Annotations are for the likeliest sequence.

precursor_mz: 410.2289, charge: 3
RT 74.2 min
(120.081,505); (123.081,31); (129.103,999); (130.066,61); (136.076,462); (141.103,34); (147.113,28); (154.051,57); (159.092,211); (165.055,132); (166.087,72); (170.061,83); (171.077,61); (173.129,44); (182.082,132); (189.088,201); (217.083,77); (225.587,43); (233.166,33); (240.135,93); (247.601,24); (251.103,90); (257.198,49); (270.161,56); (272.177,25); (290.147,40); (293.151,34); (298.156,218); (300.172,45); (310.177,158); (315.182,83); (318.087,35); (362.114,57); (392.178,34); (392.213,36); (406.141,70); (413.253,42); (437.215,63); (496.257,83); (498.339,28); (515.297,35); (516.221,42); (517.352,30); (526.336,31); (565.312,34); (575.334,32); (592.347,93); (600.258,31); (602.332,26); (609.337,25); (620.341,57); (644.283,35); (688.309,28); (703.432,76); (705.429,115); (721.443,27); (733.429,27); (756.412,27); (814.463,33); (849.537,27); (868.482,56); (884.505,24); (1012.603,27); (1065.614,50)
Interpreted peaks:
182.08 → y1 +Y
310.18 → y2 +K
496.26 → y3 +W
609.34 → y4 +L
756.41 → y5 +F
884.51 → y6 +K
1012.60 → y7 +K
217.08 → b2 +SE
620.34 → b5 +KKF
733.43 → b6 +L
293.15 → y2-17
602.33 → b5-18
515.30 → b8-18^2+
189.09 → a2
592.35 → a5
705.43 → a6
517.35 → int(KKFL)
575.33 → int(KFLW)
120.08 → Imm-F
136.08 → Imm-Y
159.09 → Imm-W
Putative IDs: {"SEKKFLWKY": "very high"}
Mods: none
Elemental formula: C61H89N13O14
Calculated monoisotopic mass: 1227.6652 Da
Intensity explained: 42%
Cleavages seen: 7 of 8
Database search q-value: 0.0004
Taxon: Homo sapiens

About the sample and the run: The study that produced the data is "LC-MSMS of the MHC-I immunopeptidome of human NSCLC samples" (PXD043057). The sample derives from Homo sapiens. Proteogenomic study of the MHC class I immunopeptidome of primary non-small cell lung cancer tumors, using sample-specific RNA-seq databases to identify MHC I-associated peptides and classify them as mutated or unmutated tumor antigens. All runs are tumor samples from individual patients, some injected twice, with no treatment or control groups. Recorded for this sample: material: lung tumor tissue; clinical group: non-small cell lung carcinoma; extract: MHC class I immunoprecipitation (W6/32), eluted peptides. The samples were not digested with a protease. The spectra were recorded on orbitrap.